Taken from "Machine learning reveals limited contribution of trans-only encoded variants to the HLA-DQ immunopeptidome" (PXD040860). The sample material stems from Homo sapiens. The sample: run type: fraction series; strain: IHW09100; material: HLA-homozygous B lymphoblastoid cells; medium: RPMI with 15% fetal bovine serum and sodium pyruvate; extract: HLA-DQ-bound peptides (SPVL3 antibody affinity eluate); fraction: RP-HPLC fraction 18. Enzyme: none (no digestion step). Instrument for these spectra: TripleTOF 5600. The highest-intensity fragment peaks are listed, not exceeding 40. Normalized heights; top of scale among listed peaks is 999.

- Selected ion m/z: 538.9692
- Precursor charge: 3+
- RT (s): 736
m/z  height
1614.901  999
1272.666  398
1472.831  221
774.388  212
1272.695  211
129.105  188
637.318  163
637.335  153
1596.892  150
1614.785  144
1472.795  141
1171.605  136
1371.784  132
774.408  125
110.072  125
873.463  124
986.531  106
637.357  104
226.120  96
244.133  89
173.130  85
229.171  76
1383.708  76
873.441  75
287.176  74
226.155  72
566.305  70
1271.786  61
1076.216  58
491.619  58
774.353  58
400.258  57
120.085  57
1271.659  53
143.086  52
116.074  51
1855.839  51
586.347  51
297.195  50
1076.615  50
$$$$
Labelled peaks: 566.305 y5 | 637.335 y6 +A | 774.388 y7 +H | 873.463 y8 +V | 986.531 y9 +L | 586.347 y11^2+ +GK | 1272.695 y12 +T | 1371.784 y13 +V | 1472.831 y14 +T | 491.619 y14^3+ | 244.133 b3 +AAT | 287.176 y3-H2O | 226.120 b3-H2O | 1614.901 prec | 400.258 int TGKL | 110.072 Imm-H
Candidate peptides: {"AATVTGKLVHANFGTK": "90%"}
Mods: none; Calculated mass: 1613.8889 Da; Precursor error: -2.0 ppm; Bond coverage: 9 of 15; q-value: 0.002; From protein: Transferrin receptor protein 1 (TFRC, P02786); Position in protein: 225-240; Neutral mass: 1613.886 Da; Order taken from the database: G6-K7, N12-K16